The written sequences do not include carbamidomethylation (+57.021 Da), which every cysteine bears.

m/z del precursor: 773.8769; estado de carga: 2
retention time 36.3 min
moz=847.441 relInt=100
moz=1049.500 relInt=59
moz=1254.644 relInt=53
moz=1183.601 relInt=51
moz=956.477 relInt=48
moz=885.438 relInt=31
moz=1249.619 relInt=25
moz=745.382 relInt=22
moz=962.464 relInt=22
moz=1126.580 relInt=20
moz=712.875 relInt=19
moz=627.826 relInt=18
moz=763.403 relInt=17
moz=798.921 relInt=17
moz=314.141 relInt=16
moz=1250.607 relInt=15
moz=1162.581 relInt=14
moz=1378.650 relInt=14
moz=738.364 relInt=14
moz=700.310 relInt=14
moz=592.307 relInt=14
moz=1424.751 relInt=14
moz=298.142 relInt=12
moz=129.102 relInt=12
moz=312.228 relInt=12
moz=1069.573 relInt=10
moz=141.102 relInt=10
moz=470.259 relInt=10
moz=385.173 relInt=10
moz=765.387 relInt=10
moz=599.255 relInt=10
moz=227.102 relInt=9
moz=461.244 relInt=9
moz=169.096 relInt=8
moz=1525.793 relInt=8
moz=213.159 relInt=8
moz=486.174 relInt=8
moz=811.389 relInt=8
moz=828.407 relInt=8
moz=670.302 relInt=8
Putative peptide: APESLSDPFAASAQR
Probability: 99%
PTMs: none; Molecular formula: C66H103N19O24; Calculated mass: 1545.7423 Da; Error: -2.0 ppm; Intensity explained: 40%; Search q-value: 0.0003
Fragment matches: 141.102 = a2; 169.096 = b2; 298.142 = b3; 385.173 = b4; 461.244 = y4; 700.310 = b7; 738.364 = y14^2+; 847.441 = y8; 962.464 = y9; 1049.500 = y10; 1162.581 = y11; 1249.619 = y12; 1378.650 = y13

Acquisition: The proteins underwent trypsin digestion. How were the spectra acquired? On LTQ Orbitrap Elite, using HCD.